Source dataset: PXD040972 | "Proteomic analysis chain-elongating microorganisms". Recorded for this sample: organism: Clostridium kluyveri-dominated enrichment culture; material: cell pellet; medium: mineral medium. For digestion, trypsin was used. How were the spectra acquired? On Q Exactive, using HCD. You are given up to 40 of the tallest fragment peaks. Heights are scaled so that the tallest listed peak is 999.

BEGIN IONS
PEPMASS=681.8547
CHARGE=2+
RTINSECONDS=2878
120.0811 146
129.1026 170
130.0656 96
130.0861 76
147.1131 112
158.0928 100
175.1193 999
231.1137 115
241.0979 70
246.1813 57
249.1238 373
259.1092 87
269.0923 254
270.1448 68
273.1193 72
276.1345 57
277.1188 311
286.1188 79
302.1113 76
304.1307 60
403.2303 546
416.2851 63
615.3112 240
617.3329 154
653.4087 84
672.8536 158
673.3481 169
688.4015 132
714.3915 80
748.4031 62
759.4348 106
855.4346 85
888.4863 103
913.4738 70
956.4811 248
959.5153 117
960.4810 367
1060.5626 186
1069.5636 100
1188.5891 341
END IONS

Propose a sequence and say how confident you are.
EFITTRPDIDR (confidence 0.99)

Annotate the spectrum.
m/z 120.08: imm. F
m/z 158.09: y1-NH3
m/z 175.12: y1
m/z 249.12: a2
m/z 259.11: b2-H2O
m/z 273.12: y2-NH3
m/z 277.12: b2
m/z 403.23: y3
m/z 615.31: y5
m/z 617.33: y10++
m/z 672.85: p-H2O++
m/z 673.35: p-NH3++
m/z 748.40: b6
m/z 855.43: y7-NH3
m/z 956.48: y8-NH3
m/z 960.48: b8
m/z 1069.56: y9-NH3
m/z 1188.59: b10

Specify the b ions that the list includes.
b2, b6, b8 and b10.

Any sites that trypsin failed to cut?
Missed cleavages: none.

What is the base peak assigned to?
The peak at m/z 175.1193 belongs to y1, i.e. the last residue (R), charge 1+.